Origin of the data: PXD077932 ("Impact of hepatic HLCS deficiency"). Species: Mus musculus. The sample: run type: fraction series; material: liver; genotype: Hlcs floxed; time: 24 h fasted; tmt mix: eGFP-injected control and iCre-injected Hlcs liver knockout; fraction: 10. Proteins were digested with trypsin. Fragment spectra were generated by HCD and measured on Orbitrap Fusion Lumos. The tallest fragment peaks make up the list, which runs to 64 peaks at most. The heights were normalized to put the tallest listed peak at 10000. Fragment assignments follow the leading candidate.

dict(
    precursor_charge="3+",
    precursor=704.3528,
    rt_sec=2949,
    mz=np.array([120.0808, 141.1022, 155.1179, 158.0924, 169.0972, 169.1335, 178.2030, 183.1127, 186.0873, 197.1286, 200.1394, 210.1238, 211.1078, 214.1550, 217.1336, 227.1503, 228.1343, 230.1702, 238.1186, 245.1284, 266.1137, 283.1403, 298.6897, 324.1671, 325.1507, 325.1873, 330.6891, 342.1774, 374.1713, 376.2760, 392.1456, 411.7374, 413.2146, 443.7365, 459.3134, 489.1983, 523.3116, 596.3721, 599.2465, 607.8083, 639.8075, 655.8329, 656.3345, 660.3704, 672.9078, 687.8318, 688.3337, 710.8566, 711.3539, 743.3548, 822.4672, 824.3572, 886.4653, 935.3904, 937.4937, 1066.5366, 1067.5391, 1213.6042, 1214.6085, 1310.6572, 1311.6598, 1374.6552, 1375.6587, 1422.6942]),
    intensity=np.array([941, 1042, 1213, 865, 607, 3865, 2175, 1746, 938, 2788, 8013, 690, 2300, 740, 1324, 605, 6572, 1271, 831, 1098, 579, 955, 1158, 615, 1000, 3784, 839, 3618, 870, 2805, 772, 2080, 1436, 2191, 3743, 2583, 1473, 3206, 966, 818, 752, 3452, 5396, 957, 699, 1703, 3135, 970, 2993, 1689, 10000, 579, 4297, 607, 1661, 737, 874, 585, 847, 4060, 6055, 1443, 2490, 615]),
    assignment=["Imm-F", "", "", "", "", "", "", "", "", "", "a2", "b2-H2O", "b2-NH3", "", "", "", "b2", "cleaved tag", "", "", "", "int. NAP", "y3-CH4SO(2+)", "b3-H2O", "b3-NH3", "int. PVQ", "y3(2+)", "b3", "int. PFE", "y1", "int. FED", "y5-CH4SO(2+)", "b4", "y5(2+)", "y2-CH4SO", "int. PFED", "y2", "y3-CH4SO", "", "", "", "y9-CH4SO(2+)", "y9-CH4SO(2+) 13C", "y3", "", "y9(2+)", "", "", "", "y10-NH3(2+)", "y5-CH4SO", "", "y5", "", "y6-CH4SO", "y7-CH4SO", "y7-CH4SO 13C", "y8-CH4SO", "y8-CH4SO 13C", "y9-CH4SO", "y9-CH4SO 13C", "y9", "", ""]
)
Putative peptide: NLNAPVQPFEDPEHM[Oxidation]K[TMT6plex] (firm, 99%)
Molecular formula: C90[13C]4H144N23[15N]O29S
Monoisotopic mass: 2110.0356 Da
Protein's organism: Mus musculus